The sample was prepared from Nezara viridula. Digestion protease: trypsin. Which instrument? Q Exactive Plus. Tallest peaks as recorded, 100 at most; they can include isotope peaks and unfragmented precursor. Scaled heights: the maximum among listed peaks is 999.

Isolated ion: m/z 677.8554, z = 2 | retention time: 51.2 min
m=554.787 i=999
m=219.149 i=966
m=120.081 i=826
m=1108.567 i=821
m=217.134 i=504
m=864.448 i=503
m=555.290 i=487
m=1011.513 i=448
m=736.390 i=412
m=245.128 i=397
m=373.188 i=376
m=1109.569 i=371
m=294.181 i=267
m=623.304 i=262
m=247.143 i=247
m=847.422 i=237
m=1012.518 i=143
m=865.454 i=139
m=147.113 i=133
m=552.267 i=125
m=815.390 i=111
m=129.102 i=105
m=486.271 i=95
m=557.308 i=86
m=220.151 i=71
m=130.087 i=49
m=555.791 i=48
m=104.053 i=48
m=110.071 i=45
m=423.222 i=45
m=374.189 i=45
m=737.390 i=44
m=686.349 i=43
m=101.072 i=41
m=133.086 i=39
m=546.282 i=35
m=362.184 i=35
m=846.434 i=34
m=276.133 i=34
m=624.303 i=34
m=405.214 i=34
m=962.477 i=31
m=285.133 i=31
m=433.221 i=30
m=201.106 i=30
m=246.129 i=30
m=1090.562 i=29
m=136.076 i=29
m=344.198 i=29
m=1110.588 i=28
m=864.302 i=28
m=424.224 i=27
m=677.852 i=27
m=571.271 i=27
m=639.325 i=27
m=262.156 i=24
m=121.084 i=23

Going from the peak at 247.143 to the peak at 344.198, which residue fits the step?
They sit 97.055 apart, and that matches proline (P) (residue mass 97.053).

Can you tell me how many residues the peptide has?
Peptide length = 11 residues.

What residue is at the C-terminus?
K (lysine).

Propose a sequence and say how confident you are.
FVPFQLAEEFK (confidence 99%)

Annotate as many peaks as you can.
101.072 immonium Q | 120.081 immonium F | 121.084 immonium F isotope | 129.102 y1-18 | 130.087 y1-17 | 147.113 y1 | 217.134 internal PF-28 | 219.149 a2 | 220.151 a2 isotope | 245.128 internal PF | 246.129 internal PF isotope | 247.143 b2 | 276.133 internal FQ | 294.181 y2 | 344.198 b3 | 373.188 internal PFQ | 374.189 internal PFQ isotope | 405.214 y3-18 | 423.222 y3 | 424.224 y3 isotope | 486.271 internal PFQL | 552.267 y4 | 554.787 y9(2+) | 555.290 y9(2+) isotope | 555.791 y9(2+) 2nd isotope | 557.308 internal PFQLA | 623.304 y5 | 624.303 y5 isotope | 677.852 precursor(2+) | 686.349 internal PFQLAE | 736.390 y6 | 737.390 y6 isotope | 846.434 y7-18 | 847.422 y7-17 | 864.448 y7 | 865.454 y7 isotope | 1011.513 y8 | 1012.518 y8 isotope | 1090.562 y9-18 | 1108.567 y9 | 1109.569 y9 isotope

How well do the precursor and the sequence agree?
Against the calculated m/z of 677.8557, the error is -0.5 ppm.